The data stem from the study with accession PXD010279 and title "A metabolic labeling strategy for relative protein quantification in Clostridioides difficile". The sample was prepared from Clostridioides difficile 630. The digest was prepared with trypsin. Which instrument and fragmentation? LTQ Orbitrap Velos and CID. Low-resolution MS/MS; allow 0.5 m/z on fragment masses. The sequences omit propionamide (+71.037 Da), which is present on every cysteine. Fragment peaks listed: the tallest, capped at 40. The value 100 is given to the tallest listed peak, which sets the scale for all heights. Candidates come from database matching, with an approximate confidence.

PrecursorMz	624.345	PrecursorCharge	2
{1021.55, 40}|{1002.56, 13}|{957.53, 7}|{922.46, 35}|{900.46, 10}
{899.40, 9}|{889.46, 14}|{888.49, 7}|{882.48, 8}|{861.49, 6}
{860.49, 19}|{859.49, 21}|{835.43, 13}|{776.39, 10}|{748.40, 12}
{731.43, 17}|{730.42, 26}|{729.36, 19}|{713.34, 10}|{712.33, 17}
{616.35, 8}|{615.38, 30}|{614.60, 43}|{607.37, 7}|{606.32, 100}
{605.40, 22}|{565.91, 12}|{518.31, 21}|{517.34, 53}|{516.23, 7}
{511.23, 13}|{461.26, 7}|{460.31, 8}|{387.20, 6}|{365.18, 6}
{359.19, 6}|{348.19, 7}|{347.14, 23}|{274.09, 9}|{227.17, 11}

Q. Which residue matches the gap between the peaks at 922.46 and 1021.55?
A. The separation is 99.09, consistent with valine (V) at residue mass 99.07.

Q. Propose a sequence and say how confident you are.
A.
#1 LLVSSSEAGIGSK: fairly confident, 95%

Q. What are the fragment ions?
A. 227.17 is b2 | 274.09 is y3-NH3 | 387.20 is y4-NH3 | 461.26 is y5 | 511.23 is y11++ | 730.42 is y8-H2O | 748.40 is y8 | 835.43 is y9 | 922.46 is y10 | 957.53 is b10 | 1021.55 is y11

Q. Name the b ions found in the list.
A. b2 and b10.

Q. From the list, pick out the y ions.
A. y5, y8, y9, y10 and y11.

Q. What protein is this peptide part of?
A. Nuclease SbcCD subunit C (sbcC, Q18AP3), residues 1157 to 1169.